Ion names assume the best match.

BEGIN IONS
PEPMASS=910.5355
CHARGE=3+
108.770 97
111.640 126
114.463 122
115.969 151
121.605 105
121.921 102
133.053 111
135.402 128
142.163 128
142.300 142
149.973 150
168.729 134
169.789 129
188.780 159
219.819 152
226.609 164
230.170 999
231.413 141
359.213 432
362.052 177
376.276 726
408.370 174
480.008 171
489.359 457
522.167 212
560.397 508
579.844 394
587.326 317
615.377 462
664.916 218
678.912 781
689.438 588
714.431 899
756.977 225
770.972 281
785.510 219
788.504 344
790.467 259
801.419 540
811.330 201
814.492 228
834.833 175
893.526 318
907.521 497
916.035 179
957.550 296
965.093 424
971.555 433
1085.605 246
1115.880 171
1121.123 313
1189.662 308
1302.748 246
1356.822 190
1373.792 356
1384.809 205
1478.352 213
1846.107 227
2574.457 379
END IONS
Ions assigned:
- y1, 376.276
- y2, 489.359
- y3, 560.397
- y4, 689.438
- y5, 788.504
- y9, 1189.662
- y10, 1302.748
- y11, 1373.792
- y14 2+, 965.093
- b1, 359.213
- b3, 587.326
- b5, 801.419
- b6 2+, 579.844
- b8, 1356.822
- b8 2+, 678.912
- b9 2+, 714.431
- b10 2+, 770.972
- b11 2+, 814.492
- b13 2+, 907.521
- b14 2+, 971.555
- b16 2+, 1085.605
- b17 2+, 1121.123
- whole tag, 230.170
Interpretation: (+229.16)-EVEVDK(+229.16)VVALSGEQVEAIK(+229.16) [secure]
Modified residues: a TMT 6/10/11-plex tag on the N-terminus, a TMT 6/10/11-plex tag on K6 and a TMT 6/10/11-plex tag on K19
Formula: C113[13C]12H212N25[15N]3O38
Precursor mass error: +0.6 ppm
Share of listed intensity explained: 61%
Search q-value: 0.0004
Stretches of unproven order: V2-E3, V4-D5, G12-E13

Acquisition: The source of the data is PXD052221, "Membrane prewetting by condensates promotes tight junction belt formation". The biological material was derived from Canis lupus familiaris. Recorded for this sample: strain: MDCK-II. Proteolytic enzyme: trypsin. Acquired on Orbitrap Fusion Lumos.